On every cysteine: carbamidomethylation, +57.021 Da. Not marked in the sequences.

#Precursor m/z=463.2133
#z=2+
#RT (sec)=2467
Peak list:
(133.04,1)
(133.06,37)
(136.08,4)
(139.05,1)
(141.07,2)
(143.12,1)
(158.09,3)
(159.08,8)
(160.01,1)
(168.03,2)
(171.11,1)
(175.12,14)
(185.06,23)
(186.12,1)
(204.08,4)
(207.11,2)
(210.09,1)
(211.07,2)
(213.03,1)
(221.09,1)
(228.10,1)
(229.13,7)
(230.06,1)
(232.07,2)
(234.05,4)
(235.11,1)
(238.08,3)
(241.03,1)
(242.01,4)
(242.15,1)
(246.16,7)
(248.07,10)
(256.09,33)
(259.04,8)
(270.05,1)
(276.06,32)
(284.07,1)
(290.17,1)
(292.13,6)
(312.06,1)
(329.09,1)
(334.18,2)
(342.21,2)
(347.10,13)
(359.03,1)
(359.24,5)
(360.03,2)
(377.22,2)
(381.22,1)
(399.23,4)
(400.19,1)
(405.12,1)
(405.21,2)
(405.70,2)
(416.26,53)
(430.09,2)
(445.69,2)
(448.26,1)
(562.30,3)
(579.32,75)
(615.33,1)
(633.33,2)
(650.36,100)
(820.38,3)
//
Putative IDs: {"DCAYGLAR": "very strong"}
Modified residues: only the fixed ones
Elemental formula: C38H60N12O13S
Cleavages seen: 7 of 7
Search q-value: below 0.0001
From protein: Fructose-bisphosphate aldolase 1, chloroplastic (ALDCHL, Q42690)
Measured neutral mass: 924.412 Da
Identified fragments: 133.04 imm(C(cam)), 136.08 imm(Y), 143.12 int(GL-CO), 158.09 y1-NH3, 171.11 int(GL), 175.12 y1, 204.08 int(CA-CO), 207.11 int(AY-CO), 221.09 int(YG), 229.13 y2-NH3, 232.07 int(CA), 235.11 int(AY), 242.15 int(GLA), 246.16 y2, 248.07 a2, 276.06 b2, 290.17 y5++, 292.13 int(AYG), 329.09 b3-H2O, 334.18 int(YGL), 342.21 y3-NH3, 347.10 b3, 359.24 y3, 399.23 y4-NH3, 405.21 int(AYGL), 405.70 y7++, 416.26 y4, 562.30 y5-NH3, 579.32 y5, 633.33 y6-NH3, 650.36 y6

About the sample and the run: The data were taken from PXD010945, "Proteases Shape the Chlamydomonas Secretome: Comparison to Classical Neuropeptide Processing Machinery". This one is from Chlamydomonas reinhardtii. The sample: material: soluble secretome of mating gametes; extract: SDS-PAGE gel slice, tryptic digest. The digest was prepared with trypsin. MS instrument: Orbitrap Fusion | fragmentation: HCD.